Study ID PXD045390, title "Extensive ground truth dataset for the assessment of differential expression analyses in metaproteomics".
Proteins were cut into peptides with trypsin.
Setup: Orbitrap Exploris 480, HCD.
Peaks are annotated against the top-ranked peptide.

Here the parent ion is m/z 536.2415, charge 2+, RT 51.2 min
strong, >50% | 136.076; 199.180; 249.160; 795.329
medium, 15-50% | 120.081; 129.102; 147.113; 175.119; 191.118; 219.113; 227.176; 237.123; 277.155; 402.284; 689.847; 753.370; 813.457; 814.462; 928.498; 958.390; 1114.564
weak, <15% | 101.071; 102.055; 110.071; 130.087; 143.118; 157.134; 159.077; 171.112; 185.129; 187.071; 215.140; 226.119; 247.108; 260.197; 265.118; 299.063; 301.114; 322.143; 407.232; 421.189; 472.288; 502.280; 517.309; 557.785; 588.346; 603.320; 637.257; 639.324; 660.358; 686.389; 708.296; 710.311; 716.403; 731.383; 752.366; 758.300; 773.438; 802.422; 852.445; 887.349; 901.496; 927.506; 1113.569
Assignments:
175.119: y1 +R
421.189: y3 +MD
637.257: y5 +TD
708.296: y6 +A
795.329: y7 +S
958.390: y8 +Y
277.155: b2 +LY
249.160: a2
136.076: Y immonium
Best match: LYSATDMDR
P(correct): 99%
Mods: none; Calculated monoisotopic mass: 1070.4703 Da; Precursor error: -1.7 ppm; Intensity explained: 31%; Cleavages seen: 6 of 8; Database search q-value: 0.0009